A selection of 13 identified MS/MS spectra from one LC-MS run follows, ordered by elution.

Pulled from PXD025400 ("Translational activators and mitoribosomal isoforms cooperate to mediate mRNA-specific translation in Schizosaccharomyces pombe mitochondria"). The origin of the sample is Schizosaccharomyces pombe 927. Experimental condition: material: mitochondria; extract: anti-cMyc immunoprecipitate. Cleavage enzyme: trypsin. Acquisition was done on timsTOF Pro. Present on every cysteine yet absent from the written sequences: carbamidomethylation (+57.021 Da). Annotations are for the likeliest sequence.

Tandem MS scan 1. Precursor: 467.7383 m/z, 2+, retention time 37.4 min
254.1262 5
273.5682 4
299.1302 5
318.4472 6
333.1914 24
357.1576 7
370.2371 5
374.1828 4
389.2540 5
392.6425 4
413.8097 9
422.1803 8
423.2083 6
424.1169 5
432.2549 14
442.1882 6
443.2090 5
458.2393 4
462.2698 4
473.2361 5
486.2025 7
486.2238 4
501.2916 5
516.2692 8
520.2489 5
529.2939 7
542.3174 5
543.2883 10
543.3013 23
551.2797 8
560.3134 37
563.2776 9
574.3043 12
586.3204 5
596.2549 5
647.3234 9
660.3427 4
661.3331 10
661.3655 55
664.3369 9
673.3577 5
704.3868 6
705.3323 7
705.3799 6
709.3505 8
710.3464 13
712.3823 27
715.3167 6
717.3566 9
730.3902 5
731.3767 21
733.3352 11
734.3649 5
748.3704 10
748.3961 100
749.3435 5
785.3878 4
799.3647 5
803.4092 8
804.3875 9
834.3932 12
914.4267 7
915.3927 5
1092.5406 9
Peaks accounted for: 333.1914 y3 | 357.1576 b3-18 | 432.2549 y4 | 486.2025 b4-17 | 543.2883 y5-17 | 560.3134 y5 | 661.3655 y6 | 730.3902 y7-18 | 731.3767 y7-17 | 748.3961 y7
Candidates, best first:
#1 WSTQVGTR | 99%
Modifications: none
Theoretical neutral mass: 933.4668 Da
Error: -5.1 ppm
Bond coverage: 5 of 7
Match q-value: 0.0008
Species: Schizosaccharomyces pombe
Precursor neutral mass: 933.462 Da

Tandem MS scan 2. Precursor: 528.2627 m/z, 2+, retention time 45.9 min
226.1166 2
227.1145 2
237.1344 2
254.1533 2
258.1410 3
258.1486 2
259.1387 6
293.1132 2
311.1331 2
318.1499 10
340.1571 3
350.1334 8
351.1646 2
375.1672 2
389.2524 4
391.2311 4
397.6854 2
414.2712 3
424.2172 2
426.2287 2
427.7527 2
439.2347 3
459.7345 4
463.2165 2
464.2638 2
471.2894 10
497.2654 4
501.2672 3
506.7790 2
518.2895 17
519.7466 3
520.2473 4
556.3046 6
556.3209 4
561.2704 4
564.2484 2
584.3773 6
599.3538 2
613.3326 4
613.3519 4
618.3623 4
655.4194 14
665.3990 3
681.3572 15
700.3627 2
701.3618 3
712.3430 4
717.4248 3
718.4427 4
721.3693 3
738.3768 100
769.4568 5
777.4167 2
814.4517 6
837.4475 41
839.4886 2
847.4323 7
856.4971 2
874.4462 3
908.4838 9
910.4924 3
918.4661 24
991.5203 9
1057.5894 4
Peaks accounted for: 259.1387 y2-17 | 293.1132 internal-YE | 318.1499 b3 | 350.1334 internal-GYE | 375.1672 b4 | 389.2524 y3 | 463.2165 internal-GYEL | 501.2672 y4-17 | 518.2895 y4 | 519.7466 parent-17^2 | 681.3572 y5 | 738.3768 y6 | 837.4475 y7 | 908.4838 y8
Candidates, best first:
#1 M[Oxidation]AVGYELTR | 99%
Modifications: oxidation on M1
Theoretical neutral mass: 1054.5117 Da
Error: -0.8 ppm
Bond coverage: 6 of 8
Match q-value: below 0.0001
Species: Schizosaccharomyces pombe
Precursor neutral mass: 1054.511 Da

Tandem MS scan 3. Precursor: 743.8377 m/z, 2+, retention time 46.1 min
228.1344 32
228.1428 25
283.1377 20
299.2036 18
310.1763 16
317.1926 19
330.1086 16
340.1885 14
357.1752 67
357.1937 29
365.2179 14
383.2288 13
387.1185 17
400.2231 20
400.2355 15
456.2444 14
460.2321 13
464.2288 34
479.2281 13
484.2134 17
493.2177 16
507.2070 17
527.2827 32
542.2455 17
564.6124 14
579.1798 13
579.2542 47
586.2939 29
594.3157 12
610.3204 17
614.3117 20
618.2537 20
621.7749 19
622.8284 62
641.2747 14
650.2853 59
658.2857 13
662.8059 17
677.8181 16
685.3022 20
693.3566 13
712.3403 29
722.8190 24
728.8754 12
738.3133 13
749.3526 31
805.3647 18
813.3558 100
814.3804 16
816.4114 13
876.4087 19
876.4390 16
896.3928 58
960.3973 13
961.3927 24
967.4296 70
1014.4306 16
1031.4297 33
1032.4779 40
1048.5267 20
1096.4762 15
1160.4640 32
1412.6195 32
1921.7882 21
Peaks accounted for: 228.1344 b3 | 317.1926 y3 | 357.1752 internal-GAVE | 456.2444 b5 | 464.2288 y4 | 507.2070 y9-18^2 | 527.2827 b6 | 579.2542 y5 | 586.2939 y6-64 | 610.3204 b7-64 | 650.2853 y6 | 685.3022 y13-18^2 | 749.3526 y7-64 | 813.3558 y7 | 896.3928 y8-64 | 960.3973 y8 | 967.4296 y9-64 | 1031.4297 y9 | 1096.4762 y10-64 | 1160.4640 y10
Candidates, best first:
#1 VGAVEAM[Oxidation]YADM[Oxidation]AAR | 99%
Modifications: oxidation on M7 and oxidation on M11
Theoretical neutral mass: 1485.6592 Da
Error: +1.1 ppm
Bond coverage: 9 of 13
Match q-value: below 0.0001
Species: Schizosaccharomyces pombe
Precursor neutral mass: 1485.661 Da

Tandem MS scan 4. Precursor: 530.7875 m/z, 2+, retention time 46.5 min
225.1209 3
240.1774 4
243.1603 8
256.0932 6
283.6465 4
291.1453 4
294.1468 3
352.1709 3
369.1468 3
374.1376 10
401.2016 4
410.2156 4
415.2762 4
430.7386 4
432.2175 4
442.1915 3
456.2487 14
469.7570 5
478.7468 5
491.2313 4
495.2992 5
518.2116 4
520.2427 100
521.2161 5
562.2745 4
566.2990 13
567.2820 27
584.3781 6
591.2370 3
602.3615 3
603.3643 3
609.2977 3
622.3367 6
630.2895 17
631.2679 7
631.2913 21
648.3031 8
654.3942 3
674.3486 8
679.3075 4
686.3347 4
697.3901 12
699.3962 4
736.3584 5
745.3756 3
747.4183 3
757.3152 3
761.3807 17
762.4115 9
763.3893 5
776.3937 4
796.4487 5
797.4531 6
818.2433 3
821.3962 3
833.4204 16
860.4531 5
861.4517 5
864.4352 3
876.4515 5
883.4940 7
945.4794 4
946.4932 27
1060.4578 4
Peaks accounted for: 294.1468 y2 | 374.1376 internal-PEM[Oxidation] | 430.7386 y7^2 | 520.2427 y4 | 630.2895 y5-18 | 631.2679 y5-17 | 648.3031 y5 | 697.3901 y6-64 | 761.3807 y6 | 860.4531 y7
Candidates, best first:
#1 LSVIQPEM[Oxidation]K | 99%
Modifications: oxidation on M8
Theoretical neutral mass: 1059.5634 Da
Error: -2.8 ppm
Bond coverage: 5 of 8
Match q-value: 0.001
Species: Schizosaccharomyces pombe
Precursor neutral mass: 1059.560 Da

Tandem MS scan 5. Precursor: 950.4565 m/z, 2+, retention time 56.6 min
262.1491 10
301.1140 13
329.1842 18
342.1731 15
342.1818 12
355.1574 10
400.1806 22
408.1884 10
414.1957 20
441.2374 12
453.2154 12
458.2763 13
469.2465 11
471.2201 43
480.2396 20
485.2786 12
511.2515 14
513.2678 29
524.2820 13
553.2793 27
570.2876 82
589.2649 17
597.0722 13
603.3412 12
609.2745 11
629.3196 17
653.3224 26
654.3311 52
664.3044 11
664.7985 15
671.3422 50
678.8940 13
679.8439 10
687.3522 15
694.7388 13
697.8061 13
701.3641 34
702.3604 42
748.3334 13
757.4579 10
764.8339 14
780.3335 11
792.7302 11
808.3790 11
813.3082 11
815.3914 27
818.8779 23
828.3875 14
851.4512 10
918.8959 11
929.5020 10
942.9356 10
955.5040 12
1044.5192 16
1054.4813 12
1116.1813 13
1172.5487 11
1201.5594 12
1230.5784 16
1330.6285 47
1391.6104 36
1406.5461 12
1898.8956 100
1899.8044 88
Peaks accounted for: 262.1491 y2 | 329.1842 internal-QVT | 453.2154 b4-18 | 471.2201 b4 | 570.2876 b5 | 653.3224 b6-18 | 671.3422 b6 | 701.3641 y6 | 815.3914 y7 | 1172.5487 y10 | 1330.6285 y12
Candidates, best first:
#1 EVNQVTGEDLNPDQVSR | 90%
Modifications: none
Theoretical neutral mass: 1898.8970 Da
Error: +0.8 ppm
Bond coverage: 7 of 16
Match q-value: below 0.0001
Species: Schizosaccharomyces pombe
Precursor neutral mass: 1898.898 Da

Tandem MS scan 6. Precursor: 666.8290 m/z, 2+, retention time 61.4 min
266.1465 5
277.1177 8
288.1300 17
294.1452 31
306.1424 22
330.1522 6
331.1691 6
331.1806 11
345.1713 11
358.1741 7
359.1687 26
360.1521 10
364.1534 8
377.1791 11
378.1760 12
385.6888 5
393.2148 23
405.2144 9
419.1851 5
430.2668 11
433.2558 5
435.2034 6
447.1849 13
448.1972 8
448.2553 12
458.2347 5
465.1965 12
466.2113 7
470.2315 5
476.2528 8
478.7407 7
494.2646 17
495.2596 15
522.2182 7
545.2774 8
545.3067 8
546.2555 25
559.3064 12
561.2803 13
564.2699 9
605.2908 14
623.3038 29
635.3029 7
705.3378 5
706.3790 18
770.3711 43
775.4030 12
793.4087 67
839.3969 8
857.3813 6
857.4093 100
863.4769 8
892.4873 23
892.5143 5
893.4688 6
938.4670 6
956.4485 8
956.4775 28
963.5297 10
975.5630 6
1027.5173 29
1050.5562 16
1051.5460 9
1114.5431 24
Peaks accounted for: 277.1177 y2-17 | 288.1300 b3-18 | 294.1452 y2 | 306.1424 b3 | 359.1687 b4-18 | 377.1791 b4 | 385.6888 y6^2 | 393.2148 y3 | 405.2144 internal-AVSF | 430.2668 y4-64 | 448.2553 a5 | 458.2347 b5-18 | 465.1965 internal-SFET | 470.2315 y8-17^2 | 476.2528 b5 | 478.7407 y8^2 | 494.2646 y4 | 545.2774 b6-18 | 559.3064 y5-64 | 605.2908 y5-18 | 623.3038 y5 | 706.3790 y6-64 | 770.3711 y6 | 793.4087 y7-64 | 839.3969 b8 | 857.4093 y7 | 938.4670 y8-18 | 956.4775 y8 | 1027.5173 y9 | 1114.5431 y10
Candidates, best first:
#1 FASAVSFETVM[Oxidation]K | 99%
Modifications: oxidation on M11
Theoretical neutral mass: 1331.6431 Da
Error: +0.2 ppm
Bond coverage: 9 of 11
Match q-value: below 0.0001
Species: Schizosaccharomyces pombe
Precursor neutral mass: 1331.643 Da

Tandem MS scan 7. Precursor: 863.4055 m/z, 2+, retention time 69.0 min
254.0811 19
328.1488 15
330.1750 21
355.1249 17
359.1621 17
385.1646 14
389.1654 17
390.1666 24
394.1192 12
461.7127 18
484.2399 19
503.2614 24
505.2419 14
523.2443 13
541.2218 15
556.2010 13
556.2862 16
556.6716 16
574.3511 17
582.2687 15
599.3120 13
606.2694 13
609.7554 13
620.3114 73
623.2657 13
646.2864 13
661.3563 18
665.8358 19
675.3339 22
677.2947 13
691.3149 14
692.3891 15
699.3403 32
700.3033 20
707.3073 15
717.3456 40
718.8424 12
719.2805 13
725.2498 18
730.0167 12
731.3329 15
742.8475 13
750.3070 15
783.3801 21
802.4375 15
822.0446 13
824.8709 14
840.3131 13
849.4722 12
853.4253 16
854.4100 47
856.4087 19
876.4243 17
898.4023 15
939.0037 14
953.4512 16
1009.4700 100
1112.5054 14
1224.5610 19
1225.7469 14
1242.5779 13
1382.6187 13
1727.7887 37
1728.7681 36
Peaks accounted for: 328.1488 internal-TPE | 359.1621 y3-17 | 389.1654 b4 | 390.1666 internal-PEY | 484.2399 b5-18 | 505.2419 y8^2 | 620.3114 y5 | 699.3403 b7-18 | 700.3033 b7-17 | 717.3456 b7 | 783.3801 y6 | 854.4100 parent-18^2 | 1009.4700 y8 | 1224.5610 y10
Candidates, best first:
#1 SSVDLNTPEYPFSNR | 90%
Modifications: none
Theoretical neutral mass: 1724.8006 Da
Error: -2.4 ppm
Bond coverage: 5 of 14
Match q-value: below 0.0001
Species: Schizosaccharomyces pombe
Precursor neutral mass: 1724.796 Da

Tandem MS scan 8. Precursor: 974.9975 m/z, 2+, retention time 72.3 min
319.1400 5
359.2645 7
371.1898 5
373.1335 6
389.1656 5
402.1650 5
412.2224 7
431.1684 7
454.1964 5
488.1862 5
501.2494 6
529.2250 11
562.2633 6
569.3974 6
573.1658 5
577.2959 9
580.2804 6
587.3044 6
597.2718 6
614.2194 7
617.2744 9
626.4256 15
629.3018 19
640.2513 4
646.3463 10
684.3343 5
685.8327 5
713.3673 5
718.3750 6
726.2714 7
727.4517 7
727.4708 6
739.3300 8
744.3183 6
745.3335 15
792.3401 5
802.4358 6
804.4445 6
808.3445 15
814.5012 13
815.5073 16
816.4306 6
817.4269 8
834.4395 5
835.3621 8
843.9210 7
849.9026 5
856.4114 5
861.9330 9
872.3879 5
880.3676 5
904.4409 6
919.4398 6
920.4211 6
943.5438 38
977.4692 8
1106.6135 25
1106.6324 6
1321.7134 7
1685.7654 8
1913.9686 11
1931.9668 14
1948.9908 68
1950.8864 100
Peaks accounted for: 359.2645 y3 | 569.3974 y5 | 626.4256 y6 | 727.4708 y7 | 744.3183 b7 | 814.5012 y8 | 943.5438 y9 | 1106.6135 y10 | 1948.9908 parent
Candidates, best first:
#1 NLSGQEDVYESTGPLLVK | 90%
Modifications: none
Theoretical neutral mass: 1947.9789 Da
Error: +0.8 ppm
Bond coverage: 8 of 17
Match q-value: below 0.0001
Species: Schizosaccharomyces pombe
Precursor neutral mass: 1947.980 Da

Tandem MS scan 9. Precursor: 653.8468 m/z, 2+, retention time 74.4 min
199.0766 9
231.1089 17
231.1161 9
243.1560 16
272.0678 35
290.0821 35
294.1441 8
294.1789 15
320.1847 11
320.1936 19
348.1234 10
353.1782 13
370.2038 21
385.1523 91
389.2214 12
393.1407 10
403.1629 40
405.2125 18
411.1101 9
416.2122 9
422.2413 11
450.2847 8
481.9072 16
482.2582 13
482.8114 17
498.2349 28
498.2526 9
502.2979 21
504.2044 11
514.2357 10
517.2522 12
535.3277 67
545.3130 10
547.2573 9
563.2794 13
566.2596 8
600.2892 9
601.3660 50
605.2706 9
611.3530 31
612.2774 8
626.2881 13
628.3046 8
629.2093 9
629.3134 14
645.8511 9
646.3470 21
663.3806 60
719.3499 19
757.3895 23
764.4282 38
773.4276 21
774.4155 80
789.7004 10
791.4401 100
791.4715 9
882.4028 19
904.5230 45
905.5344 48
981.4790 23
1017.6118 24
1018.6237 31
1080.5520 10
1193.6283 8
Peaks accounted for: 272.0678 b2-18 | 290.0821 b2 | 294.1789 y2 | 385.1523 b3-18 | 403.1629 b3 | 405.2125 y3-17 | 422.2413 y3 | 498.2349 b4-18 | 535.3277 y4 | 626.2881 b5-18 | 646.3470 y5-17 | 663.3806 y5 | 774.4155 y6-17 | 791.4401 y6 | 904.5230 y7 | 905.5344 y7+i | 1017.6118 y8
Candidates, best first:
#1 ECLIQQLQFK | 99%
Modifications: only the fixed ones
Theoretical neutral mass: 1305.6751 Da
Error: +3.0 ppm
Bond coverage: 7 of 9
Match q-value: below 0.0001
Species: Schizosaccharomyces pombe
Precursor neutral mass: 1305.679 Da

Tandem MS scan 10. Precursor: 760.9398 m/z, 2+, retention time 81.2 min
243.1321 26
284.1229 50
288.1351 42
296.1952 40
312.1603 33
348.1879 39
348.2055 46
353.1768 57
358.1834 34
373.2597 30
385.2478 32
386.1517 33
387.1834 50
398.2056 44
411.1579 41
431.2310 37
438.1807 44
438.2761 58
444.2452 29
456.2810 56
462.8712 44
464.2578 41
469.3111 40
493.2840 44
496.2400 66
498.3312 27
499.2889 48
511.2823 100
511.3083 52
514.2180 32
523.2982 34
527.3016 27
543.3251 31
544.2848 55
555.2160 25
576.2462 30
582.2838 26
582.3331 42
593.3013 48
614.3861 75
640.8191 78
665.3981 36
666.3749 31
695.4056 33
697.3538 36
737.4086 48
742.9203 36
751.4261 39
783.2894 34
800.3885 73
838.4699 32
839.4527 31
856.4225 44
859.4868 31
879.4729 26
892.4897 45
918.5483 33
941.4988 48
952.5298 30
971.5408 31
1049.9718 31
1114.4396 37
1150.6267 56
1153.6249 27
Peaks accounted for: 348.1879 y3 | 438.2761 b5-18 | 444.2452 y4-17 | 456.2810 b5 | 665.3981 b7-18 | 666.3749 b7-17 | 737.4086 y6 | 838.4699 y7
Candidates, best first:
#1 LAAISINTLYLSNK | 90%
Modifications: none
Theoretical neutral mass: 1519.8610 Da
Error: +2.7 ppm
Bond coverage: 4 of 13
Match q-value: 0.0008
Species: Schizosaccharomyces pombe
Precursor neutral mass: 1519.865 Da

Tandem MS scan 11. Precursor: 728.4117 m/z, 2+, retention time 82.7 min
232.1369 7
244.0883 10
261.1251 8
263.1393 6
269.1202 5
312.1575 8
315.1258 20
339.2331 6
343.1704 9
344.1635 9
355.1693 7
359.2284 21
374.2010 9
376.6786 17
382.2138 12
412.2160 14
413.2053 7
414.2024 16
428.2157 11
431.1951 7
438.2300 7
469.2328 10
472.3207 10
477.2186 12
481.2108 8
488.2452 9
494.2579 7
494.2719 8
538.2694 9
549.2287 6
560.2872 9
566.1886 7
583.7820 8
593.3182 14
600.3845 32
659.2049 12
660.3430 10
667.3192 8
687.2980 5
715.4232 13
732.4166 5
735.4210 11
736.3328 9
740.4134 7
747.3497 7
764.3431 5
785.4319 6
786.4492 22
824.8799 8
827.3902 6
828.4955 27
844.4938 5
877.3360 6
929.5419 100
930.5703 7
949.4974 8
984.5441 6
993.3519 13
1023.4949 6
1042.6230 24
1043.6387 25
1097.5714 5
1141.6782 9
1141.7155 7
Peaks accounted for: 315.1258 b4 | 414.2024 b5 | 428.2157 internal-DQLA | 472.3207 y4 | 600.3845 y5 | 715.4232 y6 | 828.4955 y7 | 929.5419 y8 | 1042.6230 y9 | 1097.5714 b11 | 1141.6782 y10
Candidates, best first:
#1 AGGEVLTLDQLALR | 99%
Modifications: none
Theoretical neutral mass: 1454.8093 Da
Error: -0.3 ppm
Bond coverage: 8 of 13
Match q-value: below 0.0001
Precursor neutral mass: 1454.809 Da

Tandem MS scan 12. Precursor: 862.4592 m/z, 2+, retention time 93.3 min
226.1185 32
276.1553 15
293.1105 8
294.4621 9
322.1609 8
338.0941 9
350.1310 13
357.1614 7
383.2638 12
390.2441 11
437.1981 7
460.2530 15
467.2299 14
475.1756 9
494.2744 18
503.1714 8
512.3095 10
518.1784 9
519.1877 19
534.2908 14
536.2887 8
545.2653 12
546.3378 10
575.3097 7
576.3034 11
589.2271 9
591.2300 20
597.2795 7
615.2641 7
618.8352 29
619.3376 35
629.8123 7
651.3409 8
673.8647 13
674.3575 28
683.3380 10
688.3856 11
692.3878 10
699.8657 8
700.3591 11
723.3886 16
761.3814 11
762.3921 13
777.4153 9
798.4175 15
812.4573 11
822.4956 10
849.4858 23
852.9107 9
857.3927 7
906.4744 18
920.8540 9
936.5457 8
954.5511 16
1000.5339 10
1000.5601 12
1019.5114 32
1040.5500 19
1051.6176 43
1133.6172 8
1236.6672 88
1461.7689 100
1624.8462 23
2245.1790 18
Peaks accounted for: 467.2299 y3 | 618.8352 y10^2 | 619.3376 y10^2+i | 651.3409 y5 | 673.8647 y11-18^2 | 674.3575 y11-17^2 | 798.4175 y6 | 1040.5500 y8 | 1236.6672 y10 | 1461.7689 y12 | 1624.8462 y13
Candidates, best first:
#1 VYPQPVELFAIYER | 99%
Modifications: none
Theoretical neutral mass: 1722.8981 Da
Error: +3.3 ppm
Bond coverage: 7 of 13
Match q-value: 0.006
Species: Schizosaccharomyces pombe
Precursor neutral mass: 1722.904 Da

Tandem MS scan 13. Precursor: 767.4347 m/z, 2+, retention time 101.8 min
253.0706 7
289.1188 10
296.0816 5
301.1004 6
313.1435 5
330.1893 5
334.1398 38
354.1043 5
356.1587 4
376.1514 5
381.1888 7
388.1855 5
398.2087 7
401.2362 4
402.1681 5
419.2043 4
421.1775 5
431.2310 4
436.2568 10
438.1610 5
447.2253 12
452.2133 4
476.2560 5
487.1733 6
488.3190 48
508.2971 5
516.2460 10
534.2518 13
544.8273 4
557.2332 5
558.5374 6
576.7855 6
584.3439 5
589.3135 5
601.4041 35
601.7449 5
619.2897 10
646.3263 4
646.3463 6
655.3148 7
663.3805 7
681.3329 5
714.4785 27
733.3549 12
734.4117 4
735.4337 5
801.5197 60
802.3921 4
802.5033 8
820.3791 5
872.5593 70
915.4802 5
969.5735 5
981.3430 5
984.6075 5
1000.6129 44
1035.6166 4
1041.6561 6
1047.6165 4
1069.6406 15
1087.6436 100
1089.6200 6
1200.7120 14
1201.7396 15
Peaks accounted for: 334.1398 b3 | 401.2362 internal-SLLS | 447.2253 b4 | 488.3190 y4 | 516.2460 b5-18 | 534.2518 b5 | 601.4041 y5 | 714.4785 y6 | 733.3549 b7 | 801.5197 y7 | 820.3791 b8 | 872.5593 y8 | 1000.6129 y9 | 1069.6406 y10-18 | 1087.6436 y10 | 1200.7120 y11
Candidates, best first:
#1 DAFISQASLLSLIR | 99%
Modifications: none
Theoretical neutral mass: 1532.8562 Da
Error: -0.9 ppm
Bond coverage: 8 of 13
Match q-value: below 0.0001
Species: Schizosaccharomyces pombe
Precursor neutral mass: 1532.855 Da